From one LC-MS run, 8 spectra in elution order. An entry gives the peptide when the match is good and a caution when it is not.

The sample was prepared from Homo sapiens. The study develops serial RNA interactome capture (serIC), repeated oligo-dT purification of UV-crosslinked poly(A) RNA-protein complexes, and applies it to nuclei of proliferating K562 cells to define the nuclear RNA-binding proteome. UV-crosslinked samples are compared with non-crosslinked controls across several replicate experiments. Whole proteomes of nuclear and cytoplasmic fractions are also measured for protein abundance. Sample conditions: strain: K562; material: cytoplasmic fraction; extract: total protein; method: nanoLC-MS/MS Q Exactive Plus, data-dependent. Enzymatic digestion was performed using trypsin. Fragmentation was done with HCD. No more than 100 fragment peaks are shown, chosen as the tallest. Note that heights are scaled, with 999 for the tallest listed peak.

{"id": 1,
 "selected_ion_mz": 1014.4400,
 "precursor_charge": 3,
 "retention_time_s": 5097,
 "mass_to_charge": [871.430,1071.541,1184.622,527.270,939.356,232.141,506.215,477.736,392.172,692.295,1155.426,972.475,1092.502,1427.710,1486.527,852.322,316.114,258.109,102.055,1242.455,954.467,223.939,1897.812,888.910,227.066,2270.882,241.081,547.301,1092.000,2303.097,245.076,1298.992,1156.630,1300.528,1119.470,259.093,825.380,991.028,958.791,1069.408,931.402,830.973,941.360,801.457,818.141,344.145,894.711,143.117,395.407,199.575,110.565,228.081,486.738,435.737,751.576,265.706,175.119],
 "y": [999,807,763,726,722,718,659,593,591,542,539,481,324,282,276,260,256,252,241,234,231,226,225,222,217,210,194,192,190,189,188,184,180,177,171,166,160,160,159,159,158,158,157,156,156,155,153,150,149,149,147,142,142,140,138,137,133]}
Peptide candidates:
  RQASEDALTVINQ[+0.9840]QEDSSESC[+57.0215]WNC[+57.0215]GR (prob. 55%)
  RQASEDALTVIN[+0.9840]QQEDSSESC[+57.0215]WNC[+57.0215]GR (prob. 30%)
  RQASEDALTVINQQEDSSESC[+57.0215]WNC[+57.0215]GR via the M+1 peak (prob. 5%)
Neutral mass: 3040.298 Da
Annotated peaks (first sequence):
ion	m/z
imm E	102.055
y1	175.119
internal-ED-H2O	227.066
y2	232.141
internal-ED	245.076
internal-Q[+0.9840]Q	258.109
internal-EDA	316.114
y3	392.172
b9-H2O++	477.736
b9++	486.738
y4	506.215
b10-H2O++	527.270
y5	692.295
y6	852.322
b8	871.430
y7	939.356
b9-H2O	954.467
b9	972.475
b10	1071.541
y9	1155.426
a11	1156.630
b11	1184.622
y10	1242.455
b13	1427.710
y12	1486.527

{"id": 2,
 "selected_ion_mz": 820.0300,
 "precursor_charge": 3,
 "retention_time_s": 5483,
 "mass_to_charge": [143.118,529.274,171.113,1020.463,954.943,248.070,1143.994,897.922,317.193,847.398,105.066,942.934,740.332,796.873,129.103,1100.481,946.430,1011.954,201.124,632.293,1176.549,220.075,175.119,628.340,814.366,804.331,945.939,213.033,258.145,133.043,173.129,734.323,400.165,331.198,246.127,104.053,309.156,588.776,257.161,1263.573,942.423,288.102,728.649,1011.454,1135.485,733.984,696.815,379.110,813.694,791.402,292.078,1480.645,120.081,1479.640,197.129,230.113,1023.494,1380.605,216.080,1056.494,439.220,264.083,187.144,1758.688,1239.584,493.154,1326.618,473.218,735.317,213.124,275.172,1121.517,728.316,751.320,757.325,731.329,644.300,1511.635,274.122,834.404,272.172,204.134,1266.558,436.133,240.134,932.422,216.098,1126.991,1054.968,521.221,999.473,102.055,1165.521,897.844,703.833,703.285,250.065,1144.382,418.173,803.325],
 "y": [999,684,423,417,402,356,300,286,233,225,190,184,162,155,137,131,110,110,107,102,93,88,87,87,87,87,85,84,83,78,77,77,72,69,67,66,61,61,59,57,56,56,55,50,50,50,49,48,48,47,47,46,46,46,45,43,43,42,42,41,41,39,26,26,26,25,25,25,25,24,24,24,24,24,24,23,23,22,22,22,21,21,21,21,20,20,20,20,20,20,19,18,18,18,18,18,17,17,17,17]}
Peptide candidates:
  GISC[+57.0215]MNTTLSESPFKC[+57.0215]DPDAAR via the M+1 peak (prob. 90%)
Molecular formula: C100H161N29O37S3
Monoisotopic mass: 2456.0770 Da
Neutral mass: 2457.068 Da (M+1 peak)
Annotated peaks:
ion	m/z
imm E	102.055
imm M	104.053
imm F	120.081
imm C(cam)	133.043
a2	143.118
b2	171.113
internal-IS-CO	173.129
y1	175.119
internal-IS	201.124
internal-NT	216.098
internal-SC[+57.0215]-CO	220.075
b3-H2O	240.134
internal-SC[+57.0215]	248.070
b3	258.145
internal-C[+57.0215]M-CO	264.083
internal-C[+57.0215]M	292.078
y3	317.193
internal-SC[+57.0215]M	379.110
b4-H2O	400.165
b4	418.173
internal-SC[+57.0215]MN	493.154
y5	529.274
y10++	588.776
y11++	632.293
y6	644.300
y12++	696.815
y13-H2O++	731.329
y19+++	733.984
y19+++ iso1	734.323
y13++	740.332
y14++	796.873
y7	804.331
precursor-H2O+++	813.694
y15++	847.398
y16++	897.922
y8	932.422
y17-H2O++	945.939
y17-NH3++	946.430
y17++	954.943
y18-H2O++	1011.454
y18-NH3++	1011.954
y18++	1020.463
y19++	1100.481
y20-NH3++	1135.485
y20++	1143.994
y10	1176.549
y11	1263.573

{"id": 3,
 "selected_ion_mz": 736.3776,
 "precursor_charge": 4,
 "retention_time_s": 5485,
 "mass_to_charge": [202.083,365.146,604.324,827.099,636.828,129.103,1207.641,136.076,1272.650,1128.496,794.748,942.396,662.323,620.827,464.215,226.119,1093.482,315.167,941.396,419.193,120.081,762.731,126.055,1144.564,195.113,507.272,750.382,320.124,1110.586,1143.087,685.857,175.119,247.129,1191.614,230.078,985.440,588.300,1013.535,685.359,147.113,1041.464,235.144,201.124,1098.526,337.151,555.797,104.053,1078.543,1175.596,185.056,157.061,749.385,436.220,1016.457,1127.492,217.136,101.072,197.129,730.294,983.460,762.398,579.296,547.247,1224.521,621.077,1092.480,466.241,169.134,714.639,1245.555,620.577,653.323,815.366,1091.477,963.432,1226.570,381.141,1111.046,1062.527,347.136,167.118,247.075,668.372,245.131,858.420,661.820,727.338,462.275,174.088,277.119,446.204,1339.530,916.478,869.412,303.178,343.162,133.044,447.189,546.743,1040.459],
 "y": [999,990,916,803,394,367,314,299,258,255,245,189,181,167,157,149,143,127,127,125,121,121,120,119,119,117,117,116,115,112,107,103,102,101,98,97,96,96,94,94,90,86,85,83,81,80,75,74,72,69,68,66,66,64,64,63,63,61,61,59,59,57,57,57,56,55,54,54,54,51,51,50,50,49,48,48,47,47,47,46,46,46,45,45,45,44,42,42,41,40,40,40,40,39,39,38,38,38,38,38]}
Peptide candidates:
  SNYVPPPETYTTEKKPPPPELDMAIK (prob. 99%)
Molecular formula: C134H208N30O42S
Monoisotopic mass: 2941.4783 Da
Neutral mass: 2941.481 Da
Annotated peaks:
ion	m/z
imm M	104.053
y1-H2O	129.103
imm Y	136.076
y1	147.113
internal-PP-CO	167.118
internal-VP-CO	169.134
a2	174.088
b2-NH3	185.056
internal-PP	195.113
internal-VP	197.129
b2	202.083
internal-DM	247.075
a3	337.151
b3-H2O	347.136
b3	365.146
a4	436.220
b4-H2O	446.204
b4-NH3	447.189
y4	462.275
b4	464.215
y9++	507.272
y10++	555.797
b15+++	579.296
y11++	604.324
y12++	668.372
y20+++	762.398
y20+++ iso1	762.731
y21+++	794.748
y22+++	827.099
y8	916.478
y9	1013.535
y10	1110.586
y20++	1143.087
y21++	1191.614
y11	1207.641

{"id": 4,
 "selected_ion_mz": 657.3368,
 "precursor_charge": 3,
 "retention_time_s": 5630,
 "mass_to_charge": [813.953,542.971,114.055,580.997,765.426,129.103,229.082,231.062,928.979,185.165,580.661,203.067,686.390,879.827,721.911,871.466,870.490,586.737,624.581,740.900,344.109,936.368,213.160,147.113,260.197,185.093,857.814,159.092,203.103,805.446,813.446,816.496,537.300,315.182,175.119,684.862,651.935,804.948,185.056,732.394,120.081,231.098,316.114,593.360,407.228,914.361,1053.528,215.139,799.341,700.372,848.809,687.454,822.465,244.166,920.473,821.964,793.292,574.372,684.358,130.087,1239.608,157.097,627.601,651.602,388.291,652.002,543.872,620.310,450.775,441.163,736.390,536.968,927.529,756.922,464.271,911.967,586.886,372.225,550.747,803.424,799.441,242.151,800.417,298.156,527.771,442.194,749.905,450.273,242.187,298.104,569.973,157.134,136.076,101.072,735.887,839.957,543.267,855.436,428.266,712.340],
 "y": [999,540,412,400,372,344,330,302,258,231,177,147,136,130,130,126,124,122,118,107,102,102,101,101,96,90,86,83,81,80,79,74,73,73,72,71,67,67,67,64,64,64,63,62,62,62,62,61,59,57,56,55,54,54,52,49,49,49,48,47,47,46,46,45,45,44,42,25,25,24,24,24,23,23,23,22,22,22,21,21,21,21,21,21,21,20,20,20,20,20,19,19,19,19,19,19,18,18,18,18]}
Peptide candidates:
  [+42.0106]-ADDPSAADRNVEIWKIK (prob. 99%)
Molecular formula: C86H136N24O29
Monoisotopic mass: 1968.9905 Da
Neutral mass: 1968.989 Da
Annotated peaks:
ion	m/z
b1	114.055
y1-H2O	129.103
y1-NH3	130.087
y1	147.113
internal-PS-CO	157.097
imm W	159.092
internal-PS	185.093
internal-DD-CO	203.067
b2	229.082
internal-DD	231.062
y2-H2O	242.187
y2	260.197
internal-WK	315.182
a3	316.114
b3	344.109
y3	388.291
internal-IWK	428.266
b4	441.163
internal-PSAAD	442.194
y14+++	542.971
y4	574.372
y9++	593.360
y11++	686.390
y5	687.454
y12++	721.911
y13++	765.426
y14-H2O++	804.948
y14-NH3++	805.446
y14++	813.953
y6	816.496
y15++	871.466
y16-NH3++	920.473
y16++	928.979

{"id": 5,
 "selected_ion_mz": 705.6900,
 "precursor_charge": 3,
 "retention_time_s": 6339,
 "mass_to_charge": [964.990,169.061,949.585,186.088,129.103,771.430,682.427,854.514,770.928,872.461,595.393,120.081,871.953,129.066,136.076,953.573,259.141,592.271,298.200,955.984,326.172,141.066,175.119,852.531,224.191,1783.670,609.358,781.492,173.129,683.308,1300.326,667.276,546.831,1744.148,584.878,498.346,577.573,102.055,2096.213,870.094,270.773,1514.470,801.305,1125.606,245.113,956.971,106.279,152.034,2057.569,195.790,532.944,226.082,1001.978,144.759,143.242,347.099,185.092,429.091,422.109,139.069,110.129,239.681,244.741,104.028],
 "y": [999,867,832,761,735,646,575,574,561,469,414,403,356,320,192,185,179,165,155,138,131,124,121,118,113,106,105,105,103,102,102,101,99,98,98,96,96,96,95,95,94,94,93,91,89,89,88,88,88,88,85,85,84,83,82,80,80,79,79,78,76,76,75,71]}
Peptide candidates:
  GQGESDPLDHEPAVSPLLPR via the M+1 peak (prob. 90%)
Molecular formula: C91H144N26O32
Monoisotopic mass: 2113.0440 Da
Neutral mass: 2114.048 Da (M+1 peak)
Annotated peaks:
ion	m/z
imm E	102.055
b2-NH3	169.061
y1	175.119
internal-SP	185.092
b2	186.088
b3-NH3	226.082
y5++	298.200
internal-DPL	326.172
y4	498.346
internal-PLDHE	592.271
y5	595.393
y6	682.427
y14++	770.928
y14++ iso1	771.430
y7	781.492
y8	852.531
y16++	871.953
y16++ iso1	872.461
y9	949.585
y18-H2O++	955.984
y18++	964.990

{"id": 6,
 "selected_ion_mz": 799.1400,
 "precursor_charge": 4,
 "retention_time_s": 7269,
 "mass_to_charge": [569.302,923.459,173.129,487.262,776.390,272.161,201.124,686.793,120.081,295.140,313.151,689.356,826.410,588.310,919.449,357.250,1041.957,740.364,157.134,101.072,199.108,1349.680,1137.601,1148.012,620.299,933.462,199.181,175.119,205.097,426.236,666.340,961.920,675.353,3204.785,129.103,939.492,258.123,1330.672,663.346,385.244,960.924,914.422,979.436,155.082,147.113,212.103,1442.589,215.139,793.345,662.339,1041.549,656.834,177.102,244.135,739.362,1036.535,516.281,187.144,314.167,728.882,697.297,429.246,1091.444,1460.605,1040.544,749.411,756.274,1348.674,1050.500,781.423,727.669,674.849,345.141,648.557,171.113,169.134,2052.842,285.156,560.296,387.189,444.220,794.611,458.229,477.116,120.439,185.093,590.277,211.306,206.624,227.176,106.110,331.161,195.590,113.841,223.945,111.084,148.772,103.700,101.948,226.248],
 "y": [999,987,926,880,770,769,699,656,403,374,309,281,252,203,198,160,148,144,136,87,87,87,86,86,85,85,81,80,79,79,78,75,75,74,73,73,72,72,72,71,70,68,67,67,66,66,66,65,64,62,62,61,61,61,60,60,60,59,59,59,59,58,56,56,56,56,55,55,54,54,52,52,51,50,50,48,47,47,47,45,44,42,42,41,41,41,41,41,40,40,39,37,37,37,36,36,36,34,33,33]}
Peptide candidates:
  TVAISDAAQLPHDYC[+57.0215]TTPGGTLFSTTPGGTR via the M+1 peak (prob. 90%)
Molecular formula: C137H214N38O48S
Monoisotopic mass: 3191.5193 Da
Neutral mass: 3192.531 Da (M+1 peak)
Annotated peaks:
ion	m/z
imm Q	101.072
imm F	120.081
internal-PG	155.082
internal-VA	171.113
a2	173.129
y1	175.119
internal-TL-CO	187.144
internal-TP	199.108
b2	201.124
internal-PGG	212.103
internal-TL	215.139
y5++	244.135
b3	272.161
internal-TPGG	313.151
internal-SDAA	345.141
a4	357.250
b4	385.244
internal-AISD	387.189
internal-PGGTL	426.236
y5	487.262
y11-H2O++	560.296
y11++	569.302
y6	588.310
y14-NH3++	666.340
y14++	674.849
y14++ iso1	675.353
y7	689.356
y8	776.390
b17-NH3++	914.422
y9	923.459
y10	1036.535
y14-H2O	1330.672
y14	1348.674
y14 iso1	1349.680

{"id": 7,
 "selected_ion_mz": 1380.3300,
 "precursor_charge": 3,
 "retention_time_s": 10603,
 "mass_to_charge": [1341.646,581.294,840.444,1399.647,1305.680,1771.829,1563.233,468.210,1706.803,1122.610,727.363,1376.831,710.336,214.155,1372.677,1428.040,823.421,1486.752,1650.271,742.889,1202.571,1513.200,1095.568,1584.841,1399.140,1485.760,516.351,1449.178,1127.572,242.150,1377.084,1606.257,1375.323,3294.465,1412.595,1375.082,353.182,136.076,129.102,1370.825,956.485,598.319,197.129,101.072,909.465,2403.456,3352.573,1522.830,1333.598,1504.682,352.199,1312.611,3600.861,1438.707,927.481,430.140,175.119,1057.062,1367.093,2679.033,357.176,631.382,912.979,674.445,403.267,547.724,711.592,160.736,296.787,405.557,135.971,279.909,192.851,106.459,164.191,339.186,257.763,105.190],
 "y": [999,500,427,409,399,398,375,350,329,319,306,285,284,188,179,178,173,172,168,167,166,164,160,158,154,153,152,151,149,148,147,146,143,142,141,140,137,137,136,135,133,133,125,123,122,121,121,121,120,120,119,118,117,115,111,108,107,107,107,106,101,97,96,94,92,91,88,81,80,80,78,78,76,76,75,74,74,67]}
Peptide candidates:
  QIQDLELSSVEVDPC[+57.0215]GDAQ[+0.9840]AAAEGAVLGLYEYDDLKQK (prob. 85%)
  other (prob. 15%)
Molecular formula: C178H280N44O67S
Monoisotopic mass: 4137.9576 Da
Neutral mass: 4137.968 Da
Annotated peaks:
ion	m/z
a1	101.072
y1-H2O	129.102
imm Y	136.076
a2	214.155
b2	242.150
b3-H2O	352.199
b3-NH3	353.182
internal-IQD	357.176
y3	403.267
internal-DPC[+57.0215]G	430.140
b4-NH3	468.210
y4	516.351
b5-NH3	581.294
b5	598.319
y5	631.382
b6-NH3	710.336
b6	727.363
y12++	742.889
b7-NH3	823.421
b7	840.444
y7	909.465
b8	927.481
y17++	956.485
b10-H2O	1095.568
y21++	1127.572
y26++	1399.647
b13-H2O	1438.707
y27++	1449.178
y28-H2O++	1504.682
y29++	1563.233
y31++	1650.271
y32++	1706.803

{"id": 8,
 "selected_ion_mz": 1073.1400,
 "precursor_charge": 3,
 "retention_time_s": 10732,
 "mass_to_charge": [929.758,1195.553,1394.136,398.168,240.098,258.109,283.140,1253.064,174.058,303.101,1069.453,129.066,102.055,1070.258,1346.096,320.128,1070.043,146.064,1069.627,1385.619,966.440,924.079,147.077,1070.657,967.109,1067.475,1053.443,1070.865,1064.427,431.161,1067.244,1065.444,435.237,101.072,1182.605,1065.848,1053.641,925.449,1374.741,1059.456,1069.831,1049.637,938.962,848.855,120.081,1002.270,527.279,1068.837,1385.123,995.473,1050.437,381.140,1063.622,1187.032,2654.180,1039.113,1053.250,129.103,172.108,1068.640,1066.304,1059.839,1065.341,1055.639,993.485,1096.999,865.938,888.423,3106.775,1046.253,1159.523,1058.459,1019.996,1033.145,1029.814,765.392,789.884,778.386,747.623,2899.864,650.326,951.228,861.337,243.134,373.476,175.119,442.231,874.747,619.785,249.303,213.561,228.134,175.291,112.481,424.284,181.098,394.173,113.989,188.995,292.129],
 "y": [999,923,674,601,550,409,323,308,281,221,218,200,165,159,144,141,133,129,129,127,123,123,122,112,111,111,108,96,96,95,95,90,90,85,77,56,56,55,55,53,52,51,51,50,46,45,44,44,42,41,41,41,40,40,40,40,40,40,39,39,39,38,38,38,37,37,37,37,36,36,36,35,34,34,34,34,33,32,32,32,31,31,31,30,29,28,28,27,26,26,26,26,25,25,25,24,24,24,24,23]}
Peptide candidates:
  [+42.0106]-MEQPGQDPTSDDVMDSFLEKFQSQPYR (prob. 99%)
Molecular formula: C138H205N35O50S2
Monoisotopic mass: 3216.4016 Da
Neutral mass: 3216.398 Da
Annotated peaks:
ion	m/z
imm Q	101.072
imm E	102.055
imm F	120.081
a1	146.064
b1	174.058
y1	175.119
internal-QPG	283.140
b2	303.101
internal-PGQD	398.168
b3	431.161
y3	435.237
y8++	527.279
y5	650.326
y12++	765.392
y6	778.386
y14++	888.423
y7	925.449
y24+++	929.758
y16++	995.473
precursor-NH3+++	1067.475
y9	1182.605
y20-NH3++	1187.032
y20++	1195.553
y21++	1253.064
y24-H2O++	1385.123
y24-NH3++	1385.619
y24++	1394.136